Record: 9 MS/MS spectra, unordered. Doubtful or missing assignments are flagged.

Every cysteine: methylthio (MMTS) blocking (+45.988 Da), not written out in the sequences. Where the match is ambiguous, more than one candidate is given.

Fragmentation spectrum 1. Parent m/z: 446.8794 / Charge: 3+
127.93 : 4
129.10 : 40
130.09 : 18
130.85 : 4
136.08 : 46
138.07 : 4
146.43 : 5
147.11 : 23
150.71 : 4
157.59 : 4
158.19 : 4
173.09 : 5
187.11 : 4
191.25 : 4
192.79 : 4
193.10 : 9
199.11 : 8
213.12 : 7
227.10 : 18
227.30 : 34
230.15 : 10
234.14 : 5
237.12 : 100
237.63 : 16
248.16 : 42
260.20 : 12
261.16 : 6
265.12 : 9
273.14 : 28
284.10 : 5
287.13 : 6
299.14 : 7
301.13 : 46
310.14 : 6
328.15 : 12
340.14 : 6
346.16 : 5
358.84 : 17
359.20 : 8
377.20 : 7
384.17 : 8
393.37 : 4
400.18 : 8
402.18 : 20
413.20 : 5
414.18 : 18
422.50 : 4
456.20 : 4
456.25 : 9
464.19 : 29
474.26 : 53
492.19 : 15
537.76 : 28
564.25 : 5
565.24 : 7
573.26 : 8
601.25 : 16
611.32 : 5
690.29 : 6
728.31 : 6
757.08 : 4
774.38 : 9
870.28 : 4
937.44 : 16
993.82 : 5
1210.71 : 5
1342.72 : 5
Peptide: TYHYYHPETK (90%)
Modified residues: none; Monoisotopic mass: 1337.6041 Da; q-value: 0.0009
Marked peaks: 147.11 [y_1], 248.16 [y_2], 377.20 [y_3], 474.26 [y_4], 237.63 [y_4^2], 611.32 [y_5], 774.38 [y_6], 937.44 [y_7], 537.76 [y_8^2], 358.84 [y_8^3], 413.20 [y_9^3], 265.12 [b_2], 402.18 [b_3], 565.24 [b_4], 728.31 [b_5], 129.10 [y_1-H2O], 130.09 [y_1-NH3], 230.15 [y_2-H2O], 359.20 [y_3-H2O], 456.25 [y_4-H2O], 384.17 [b_3-H2O], 237.12 [a_2], 199.11 [internal-PE-CO], 227.10 [internal-PE], 273.14 [internal-YH-CO], 301.13 [internal-YH], 310.14 [internal-PET-H2O], 328.15 [internal-PET], 464.19 [internal-YHY], 601.25 [internal-HYYH], 136.08 [Y immonium]

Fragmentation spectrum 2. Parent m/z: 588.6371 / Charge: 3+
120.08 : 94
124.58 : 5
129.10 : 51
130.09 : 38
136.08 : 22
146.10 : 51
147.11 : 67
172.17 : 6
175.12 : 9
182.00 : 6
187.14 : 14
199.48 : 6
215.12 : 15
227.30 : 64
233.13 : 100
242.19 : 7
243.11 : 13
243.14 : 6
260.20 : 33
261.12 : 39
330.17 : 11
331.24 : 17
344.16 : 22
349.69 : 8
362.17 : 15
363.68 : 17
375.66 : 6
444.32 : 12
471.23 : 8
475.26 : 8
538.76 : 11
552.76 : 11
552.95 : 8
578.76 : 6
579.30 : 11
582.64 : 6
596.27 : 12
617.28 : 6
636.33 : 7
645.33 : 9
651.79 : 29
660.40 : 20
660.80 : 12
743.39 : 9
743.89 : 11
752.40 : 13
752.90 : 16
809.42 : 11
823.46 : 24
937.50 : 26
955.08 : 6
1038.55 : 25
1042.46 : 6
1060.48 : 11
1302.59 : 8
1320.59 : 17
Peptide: (+26)-FSTLNHTNYSELALK (85%)
Modified residues: an acetaldehyde adduct on the N-terminus; Monoisotopic mass: 1762.8890 Da; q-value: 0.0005
Marked peaks: 147.11 [y_1], 260.20 [y_2], 331.24 [y_3], 444.32 [y_4], 660.40 [y_6], 823.46 [y_7], 937.50 [y_8], 1038.55 [y_9], 645.33 [y_11^2], 752.40 [y_13^2], 261.12 [b_2], 362.17 [b_3], 475.26 [b_4], 363.68 [b_6^2], 471.23 [b_8^2], 552.76 [b_9^2], 596.27 [b_10^2], 1320.59 [b_11], 660.80 [b_11^2], 129.10 [y_1-H2O], 130.09 [y_1-NH3], 242.19 [y_2-H2O], 579.30 [y_10-H2O^2], 636.33 [y_11-H2O^2], 743.39 [y_13-H2O^2], 743.89 [y_13-NH3^2], 243.11 [b_2-H2O], 344.16 [b_3-H2O], 1302.59 [b_11-H2O], 651.79 [b_11-H2O^2], 146.10 [a_1], 233.13 [a_2], 582.64 [precursor-H2O^3], 243.14 [internal-EL], 330.17 [internal-SEL], 120.08 [F immonium], 136.08 [Y immonium], 752.90 [y_13^2 iso1]

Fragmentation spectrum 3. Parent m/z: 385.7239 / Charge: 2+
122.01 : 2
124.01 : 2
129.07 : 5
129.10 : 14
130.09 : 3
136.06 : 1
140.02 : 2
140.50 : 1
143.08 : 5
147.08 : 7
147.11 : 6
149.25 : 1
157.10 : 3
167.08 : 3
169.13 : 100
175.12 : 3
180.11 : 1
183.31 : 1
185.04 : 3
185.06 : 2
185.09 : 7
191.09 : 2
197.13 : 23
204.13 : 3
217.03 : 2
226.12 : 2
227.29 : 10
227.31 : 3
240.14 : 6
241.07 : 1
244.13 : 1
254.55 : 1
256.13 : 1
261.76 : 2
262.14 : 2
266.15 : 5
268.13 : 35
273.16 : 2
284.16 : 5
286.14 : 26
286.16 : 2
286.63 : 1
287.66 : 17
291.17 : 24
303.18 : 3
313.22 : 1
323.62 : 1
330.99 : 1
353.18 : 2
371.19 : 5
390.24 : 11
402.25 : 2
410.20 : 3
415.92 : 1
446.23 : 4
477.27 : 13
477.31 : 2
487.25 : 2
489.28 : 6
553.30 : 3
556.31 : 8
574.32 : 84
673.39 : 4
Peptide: PVPSVSGK (99%)
Modified residues: none; Monoisotopic mass: 769.4334 Da; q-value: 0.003; Peptide ends: one end was not made by the enzyme
Marked peaks: 147.11 [y_1], 204.13 [y_2], 291.17 [y_3], 390.24 [y_4], 477.27 [y_5], 574.32 [y_6], 287.66 [y_6^2], 673.39 [y_7], 197.13 [b_2], 129.10 [y_1-H2O], 130.09 [y_1-NH3], 273.16 [y_3-H2O], 556.31 [y_6-H2O], 169.13 [a_2], 157.10 [internal-PS-CO], 167.08 [internal-PS-H2O], 185.09 [internal-PS], 226.12 [internal-VSG-H2O], 244.13 [internal-VSG], 266.15 [internal-VPS-H2O], 284.16 [internal-VPS], 371.19 [internal-PSVS]

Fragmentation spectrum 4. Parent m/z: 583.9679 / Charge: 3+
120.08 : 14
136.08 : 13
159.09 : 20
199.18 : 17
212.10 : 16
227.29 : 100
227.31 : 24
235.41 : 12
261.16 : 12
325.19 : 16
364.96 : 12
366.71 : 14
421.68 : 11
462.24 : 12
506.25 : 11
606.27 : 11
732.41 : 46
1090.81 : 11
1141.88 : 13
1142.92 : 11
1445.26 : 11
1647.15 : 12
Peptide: ILPCGTSWIPNLFNK picked at isotope +1 (60%)
Marked peaks: 261.16 [y_2], 732.41 [y_6], 366.71 [y_6^2], 199.18 [a_2], 325.19 [internal-IPN], 120.08 [F immonium], 159.09 [W immonium]

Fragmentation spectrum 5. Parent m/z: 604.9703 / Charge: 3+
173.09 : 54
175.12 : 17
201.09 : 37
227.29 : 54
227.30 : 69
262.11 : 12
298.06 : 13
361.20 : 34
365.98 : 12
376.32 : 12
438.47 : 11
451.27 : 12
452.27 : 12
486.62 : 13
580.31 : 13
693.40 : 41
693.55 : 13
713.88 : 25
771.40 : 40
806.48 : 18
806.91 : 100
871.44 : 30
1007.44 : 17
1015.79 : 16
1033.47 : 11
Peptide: AEADEEVLQILELYR with a sodium ion in place of a proton (+21.982 Da) (unlocalised) (90%)
Marked peaks: 175.12 [y_1], 451.27 [y_3], 580.31 [y_4], 693.40 [y_5], 806.48 [y_6], 713.88 [y_11^2], 771.40 [y_12^2], 806.91 [y_13^2], 871.44 [y_14^2], 201.09 [b_2], 1007.44 [b_9], 173.09 [a_2]

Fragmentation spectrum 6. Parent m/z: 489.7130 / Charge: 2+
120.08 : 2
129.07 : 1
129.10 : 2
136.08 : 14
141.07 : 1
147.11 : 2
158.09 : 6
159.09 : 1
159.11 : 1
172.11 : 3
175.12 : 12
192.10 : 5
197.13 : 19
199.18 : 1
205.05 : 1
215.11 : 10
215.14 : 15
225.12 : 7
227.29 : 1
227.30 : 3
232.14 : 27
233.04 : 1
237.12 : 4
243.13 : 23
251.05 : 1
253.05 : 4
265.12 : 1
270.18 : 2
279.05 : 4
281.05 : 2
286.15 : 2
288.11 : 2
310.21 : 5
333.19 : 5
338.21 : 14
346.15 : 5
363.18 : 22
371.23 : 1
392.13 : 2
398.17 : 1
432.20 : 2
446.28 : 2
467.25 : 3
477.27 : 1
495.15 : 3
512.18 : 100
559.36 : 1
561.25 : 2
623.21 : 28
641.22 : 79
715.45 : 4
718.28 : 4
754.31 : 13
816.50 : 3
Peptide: (pyro)-ELLECMGR (75%)
Marked peaks: 175.12 [y_1], 232.14 [y_2], 363.18 [y_3], 512.18 [y_4], 641.22 [y_5], 754.31 [y_6], 225.12 [b_2], 338.21 [b_3], 467.25 [b_4], 158.09 [y_1-NH3], 215.11 [y_2-NH3], 346.15 [y_3-NH3], 495.15 [y_4-NH3], 623.21 [y_5-H2O], 197.13 [a_2], 310.21 [a_3], 215.14 [internal-LE-CO], 243.13 [internal-LE], 251.05 [internal-EC-CO], 253.05 [internal-CM-CO], 279.05 [internal-EC], 281.05 [internal-CM], 392.13 [internal-LEC]

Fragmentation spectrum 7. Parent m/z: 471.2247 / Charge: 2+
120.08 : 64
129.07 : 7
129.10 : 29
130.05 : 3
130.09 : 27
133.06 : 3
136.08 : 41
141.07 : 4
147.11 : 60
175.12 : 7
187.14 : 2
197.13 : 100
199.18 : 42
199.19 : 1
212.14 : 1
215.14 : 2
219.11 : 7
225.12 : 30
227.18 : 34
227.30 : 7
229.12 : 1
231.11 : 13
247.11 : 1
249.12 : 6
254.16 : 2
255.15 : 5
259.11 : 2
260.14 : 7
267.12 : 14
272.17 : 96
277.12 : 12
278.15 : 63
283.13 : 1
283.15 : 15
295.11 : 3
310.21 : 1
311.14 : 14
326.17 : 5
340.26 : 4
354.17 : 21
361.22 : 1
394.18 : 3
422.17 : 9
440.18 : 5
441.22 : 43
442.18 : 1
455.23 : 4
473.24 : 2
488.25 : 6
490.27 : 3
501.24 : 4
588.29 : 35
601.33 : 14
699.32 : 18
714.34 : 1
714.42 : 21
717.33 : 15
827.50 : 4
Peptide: E(-h2o)LEFYMK (80%) / ELE(-h2o)FYMK (5%)
Marked peaks (best match): 147.11 [y_1], 278.15 [y_2], 441.22 [y_3], 588.29 [y_4], 717.33 [y_5], 225.12 [b_2], 354.17 [b_3], 501.24 [b_4], 129.10 [y_1-H2O], 130.09 [y_1-NH3], 260.14 [y_2-H2O], 699.32 [y_5-H2O], 197.13 [a_2], 326.17 [a_3], 473.24 [a_4], 249.12 [internal-EF-CO], 259.11 [internal-EF-H2O], 267.12 [internal-YM-CO], 277.12 [internal-EF], 283.15 [internal-FY-CO], 295.11 [internal-YM], 311.14 [internal-FY], 422.17 [internal-EFY-H2O], 440.18 [internal-EFY], 442.18 [internal-FYM], 120.08 [F immonium], 136.08 [Y immonium]

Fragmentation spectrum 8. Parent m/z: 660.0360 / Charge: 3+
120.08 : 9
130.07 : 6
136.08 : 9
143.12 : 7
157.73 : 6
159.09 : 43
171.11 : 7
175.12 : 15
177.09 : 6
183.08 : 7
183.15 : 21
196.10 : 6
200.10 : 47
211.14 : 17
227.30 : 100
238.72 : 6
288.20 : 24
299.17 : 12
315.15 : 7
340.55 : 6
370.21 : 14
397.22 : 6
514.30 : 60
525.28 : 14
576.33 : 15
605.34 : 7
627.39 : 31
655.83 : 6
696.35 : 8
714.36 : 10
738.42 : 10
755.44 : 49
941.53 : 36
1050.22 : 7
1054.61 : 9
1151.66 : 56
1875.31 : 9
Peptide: AQVAVGMGIPLWQIPEIR (50%) / AQVAVGMGIPLWQIPELR (50%)
Marked peaks (best match): 175.12 [y_1], 288.20 [y_2], 514.30 [y_4], 627.39 [y_5], 755.44 [y_6], 941.53 [y_7], 1054.61 [y_8], 1151.66 [y_9], 576.33 [y_9^2], 200.10 [b_2], 299.17 [b_3], 370.21 [b_4], 714.36 [b_8], 738.42 [y_6-NH3], 183.08 [b_2-NH3], 696.35 [b_8-H2O], 143.12 [internal-VA-CO], 171.11 [internal-VA], 183.15 [internal-IP-CO], 211.14 [internal-IP], 315.15 [internal-WQ], 397.22 [internal-PLW], 525.28 [internal-PLWQ], 159.09 [W immonium]

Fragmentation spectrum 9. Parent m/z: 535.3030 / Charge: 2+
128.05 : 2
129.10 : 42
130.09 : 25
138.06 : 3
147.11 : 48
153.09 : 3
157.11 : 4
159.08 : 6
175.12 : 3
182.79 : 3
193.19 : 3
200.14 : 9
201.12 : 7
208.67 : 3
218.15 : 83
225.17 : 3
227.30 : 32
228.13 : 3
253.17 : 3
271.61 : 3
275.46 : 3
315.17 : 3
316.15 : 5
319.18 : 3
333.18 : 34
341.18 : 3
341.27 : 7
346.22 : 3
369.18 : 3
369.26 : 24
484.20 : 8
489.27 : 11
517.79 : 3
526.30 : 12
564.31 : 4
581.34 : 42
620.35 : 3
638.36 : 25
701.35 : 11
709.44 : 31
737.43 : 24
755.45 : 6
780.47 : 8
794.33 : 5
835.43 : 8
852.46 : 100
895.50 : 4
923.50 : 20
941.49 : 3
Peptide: RIVPDGVN(deam)AK (99%)
Modified residues: deamidation on N8; Monoisotopic mass: 1068.5928 Da; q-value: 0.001
Marked peaks: 147.11 [y_1], 218.15 [y_2], 333.18 [y_3], 489.27 [y_5], 701.35 [y_7], 369.26 [b_3], 581.34 [b_5], 638.36 [b_6], 737.43 [b_7], 852.46 [b_8], 923.50 [b_9], 129.10 [y_1-H2O], 130.09 [y_1-NH3], 200.14 [y_2-H2O], 201.12 [y_2-NH3], 315.17 [y_3-H2O], 316.15 [y_3-NH3], 253.17 [b_2-NH3], 564.31 [b_5-NH3], 620.35 [b_6-H2O], 835.43 [b_8-NH3], 341.27 [a_3], 709.44 [a_7], 895.50 [a_9], 526.30 [precursor-H2O^2], 369.18 [internal-VPDG], 484.20 [internal-PDGVN(deam)]

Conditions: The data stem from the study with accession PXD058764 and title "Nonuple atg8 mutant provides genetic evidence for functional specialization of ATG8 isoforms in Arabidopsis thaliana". The origin of the sample is Arabidopsis thaliana. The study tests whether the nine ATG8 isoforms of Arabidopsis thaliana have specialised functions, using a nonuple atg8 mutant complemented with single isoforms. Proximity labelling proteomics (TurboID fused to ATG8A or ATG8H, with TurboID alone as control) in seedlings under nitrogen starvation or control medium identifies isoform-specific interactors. The sample: strain: Col-0; material: seedlings, 7-day-old; extract: streptavidin pull-down of biotinylated proteins, on-bead trypsin digest. Digest: trypsin. How were the spectra acquired? On Orbitrap Exploris 480, using HCD.